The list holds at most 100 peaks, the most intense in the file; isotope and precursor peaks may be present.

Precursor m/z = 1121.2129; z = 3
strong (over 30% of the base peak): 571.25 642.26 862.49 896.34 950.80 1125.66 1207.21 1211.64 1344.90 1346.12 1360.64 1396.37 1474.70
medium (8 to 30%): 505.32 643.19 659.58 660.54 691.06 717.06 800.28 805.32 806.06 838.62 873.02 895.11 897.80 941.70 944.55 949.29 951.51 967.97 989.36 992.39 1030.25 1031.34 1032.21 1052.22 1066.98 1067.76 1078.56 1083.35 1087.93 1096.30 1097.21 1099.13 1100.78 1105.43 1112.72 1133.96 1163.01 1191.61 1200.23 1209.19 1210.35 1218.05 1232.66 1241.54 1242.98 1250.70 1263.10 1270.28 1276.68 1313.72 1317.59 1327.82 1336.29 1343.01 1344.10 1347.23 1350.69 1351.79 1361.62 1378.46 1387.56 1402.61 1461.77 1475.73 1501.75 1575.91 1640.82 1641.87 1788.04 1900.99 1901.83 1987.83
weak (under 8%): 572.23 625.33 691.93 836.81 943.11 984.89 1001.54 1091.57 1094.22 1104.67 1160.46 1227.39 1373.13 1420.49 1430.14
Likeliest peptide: [+229.1629]-LWMDDVNEQNPTDISYVYSGYAPLSVR 99%
Molecular formula: C148[13C]4H226N35[15N]O48S
Precursor mass error: -0.2 ppm
Protein's organism: Homo sapiens
Neutral mass: 3360.617 Da
Peak annotations:
y5	571.25
y6	642.26
y7	805.32
y8	862.49
y10	1112.72
y11	1211.64
y13	1461.77
y16^2+	896.34
y17^2+	944.55
y18^2+	1001.54
b6	989.36
b8	1232.66
b10	1474.70
b14	1900.99
b14^2+	950.80
b15	1987.83
b17^2+	1125.66
b18^2+	1207.21
b19^2+	1250.70
b22^2+	1396.37
y6-NH3	625.33
b16-H2O^2+	1066.98
b19-H2O^2+	1241.54
b20-H2O^2+	1270.28
b9 or b21^2+	1360.64
y5 M+1	572.23
y6 M+1	643.19
b10 M+1	1475.73
b14 M+1	1901.83

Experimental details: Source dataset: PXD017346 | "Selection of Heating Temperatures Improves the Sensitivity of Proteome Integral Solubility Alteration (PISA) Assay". Species: Homo sapiens. Conditions of this sample: material: cell line lysate. The protease here was trypsin. Fragmentation by CID; spectra measured on Orbitrap Fusion. MS2 resolution: low (0.5 m/z tolerance).